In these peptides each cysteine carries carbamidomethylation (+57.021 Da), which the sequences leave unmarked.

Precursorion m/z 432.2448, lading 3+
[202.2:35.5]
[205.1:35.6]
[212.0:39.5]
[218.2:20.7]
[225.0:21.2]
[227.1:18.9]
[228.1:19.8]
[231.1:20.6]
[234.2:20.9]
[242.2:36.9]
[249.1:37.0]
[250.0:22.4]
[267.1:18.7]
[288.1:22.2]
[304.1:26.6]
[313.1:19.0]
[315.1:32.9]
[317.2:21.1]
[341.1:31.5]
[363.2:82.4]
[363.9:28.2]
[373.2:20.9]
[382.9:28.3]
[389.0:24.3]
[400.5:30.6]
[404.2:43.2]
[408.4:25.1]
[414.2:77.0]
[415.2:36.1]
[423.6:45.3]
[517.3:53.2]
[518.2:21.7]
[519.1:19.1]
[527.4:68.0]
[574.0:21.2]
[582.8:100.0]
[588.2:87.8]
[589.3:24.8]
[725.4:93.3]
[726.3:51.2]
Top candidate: LQGTAVHAIQTR (confidence 0.99)
PTMs: none
Formula: C55H95N19O17
Calculated mass: 1293.7153 Da
Precursor mass error: -2.1 ppm
Cleavages seen: 5 of 11
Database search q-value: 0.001
Ion assignments:
| m/z | ion |
|---|---|
| 404.2 | y(3) +QTR |
| 517.3 | y(4) +I |
| 588.2 | y(5) +A |
| 725.4 | y(6) +H |
| 363.2 | y(6)++ |
| 527.4 | y(10)++ |
| 242.2 | b(2) +LQ |
| 225.0 | b(2)-NH3 |
| 518.2 | y(4) isotope |
| 589.3 | y(5) isotope |
| 726.3 | y(6) isotope |

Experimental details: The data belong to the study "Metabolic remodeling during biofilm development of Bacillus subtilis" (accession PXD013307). The sample was obtained from Bacillus subtilis subsp. subtilis NCIB 3610 = ATCC 6051 = DSM 10. Sample details: strain: NCIB 3610; material: pellicle biofilm cells; time: 32 h. Proteins were subjected to digestion with trypsin. Peptide fragmentation: HCD. Expect fragment mass errors of up to 0.5 m/z.